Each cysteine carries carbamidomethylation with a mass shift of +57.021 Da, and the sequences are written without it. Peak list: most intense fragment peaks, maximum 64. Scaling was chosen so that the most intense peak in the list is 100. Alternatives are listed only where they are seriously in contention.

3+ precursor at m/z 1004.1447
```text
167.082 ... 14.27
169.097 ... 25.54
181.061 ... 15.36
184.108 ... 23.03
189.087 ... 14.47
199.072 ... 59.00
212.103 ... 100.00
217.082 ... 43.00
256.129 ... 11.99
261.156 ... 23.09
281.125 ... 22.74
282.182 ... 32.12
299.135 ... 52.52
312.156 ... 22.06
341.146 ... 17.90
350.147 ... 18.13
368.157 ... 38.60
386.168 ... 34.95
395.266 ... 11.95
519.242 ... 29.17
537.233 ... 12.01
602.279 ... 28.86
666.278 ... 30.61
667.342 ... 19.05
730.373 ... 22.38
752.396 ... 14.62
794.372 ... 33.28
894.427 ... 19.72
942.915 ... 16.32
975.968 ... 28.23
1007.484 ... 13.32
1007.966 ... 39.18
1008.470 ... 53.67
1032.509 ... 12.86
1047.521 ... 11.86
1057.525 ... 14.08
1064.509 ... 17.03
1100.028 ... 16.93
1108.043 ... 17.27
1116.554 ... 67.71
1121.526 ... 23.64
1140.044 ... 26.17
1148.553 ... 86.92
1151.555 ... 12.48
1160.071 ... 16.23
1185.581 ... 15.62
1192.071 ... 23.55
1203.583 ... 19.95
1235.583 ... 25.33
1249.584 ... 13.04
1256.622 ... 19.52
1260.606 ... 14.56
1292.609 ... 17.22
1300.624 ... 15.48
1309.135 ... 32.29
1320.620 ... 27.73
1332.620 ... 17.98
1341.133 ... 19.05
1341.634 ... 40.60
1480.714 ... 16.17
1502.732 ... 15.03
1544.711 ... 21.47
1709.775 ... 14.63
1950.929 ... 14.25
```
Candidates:
* ESLPNSSPAIIQNDSHAQNNVKM[+15.9949]EENK, 99%
Theoretical neutral mass: 3009.4098 Da | Error: +0.8 ppm | Backbone bonds with an ion: 18 of 26
Ions assigned: [(261.156, "y_2"), (519.242, "y_4"), (666.278, "y_5"), (794.372, "y_6"), (1007.484, "y_8"), (1121.526, "y_9"), (1249.584, "y_10"), (1320.620, "y_11"), (1544.711, "y_13"), (1007.966, "y_17²⁺"), (1064.509, "y_18²⁺"), (1100.028, "y_19²⁺"), (1148.553, "y_20²⁺"), (1192.071, "y_21²⁺"), (1235.583, "y_22²⁺"), (1292.609, "y_23²⁺"), (1341.133, "y_24²⁺"), (894.427, "y_24³⁺"), (217.082, "b_2"), (602.279, "y_5-CH4SO"), (730.373, "y_6-CH4SO"), (1057.525, "y_9-CH4SO"), (1185.581, "y_10-CH4SO"), (1256.622, "y_11-CH4SO"), (1480.714, "y_13-CH4SO"), (1709.775, "y_15-CH4SO"), (942.915, "y_16-NH3²⁺"), (1950.929, "y_17-CH4SO"), (975.968, "y_17-CH4SO²⁺"), (1032.509, "y_18-CH4SO²⁺"), (1116.554, "y_20-CH4SO²⁺"), (1140.044, "y_20-NH3²⁺"), (1160.071, "y_21-CH4SO²⁺"), (1203.583, "y_22-CH4SO²⁺"), (1260.606, "y_23-CH4SO²⁺"), (1309.135, "y_24-CH4SO²⁺"), (1332.620, "y_24-NH3²⁺"), (199.072, "b_2-H2O"), (312.156, "b_3-H2O"), (189.087, "a_2"), (169.097, "internal PA"), (184.108, "internal PN-CO"), (212.103, "internal PN"), (256.129, "internal SPA"), (281.125, "internal PNS-H2O"), (282.182, "internal PAI"), (299.135, "internal PNS"), (386.168, "internal PNSS"), (395.266, "internal PAII"), (1008.470, "y_17²⁺ M+1"), (1341.634, "y_24²⁺ M+1")]

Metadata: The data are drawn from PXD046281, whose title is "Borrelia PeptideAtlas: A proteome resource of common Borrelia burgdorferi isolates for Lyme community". The sample under study is from Borreliella burgdorferi. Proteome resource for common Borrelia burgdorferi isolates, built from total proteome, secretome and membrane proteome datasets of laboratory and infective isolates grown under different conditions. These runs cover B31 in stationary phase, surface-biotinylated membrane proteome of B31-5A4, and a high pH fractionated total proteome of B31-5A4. The sample: run type: fraction series; strain: B31-5A4; extract: total proteome, high pH reversed-phase fractionation; fraction: fraction 11.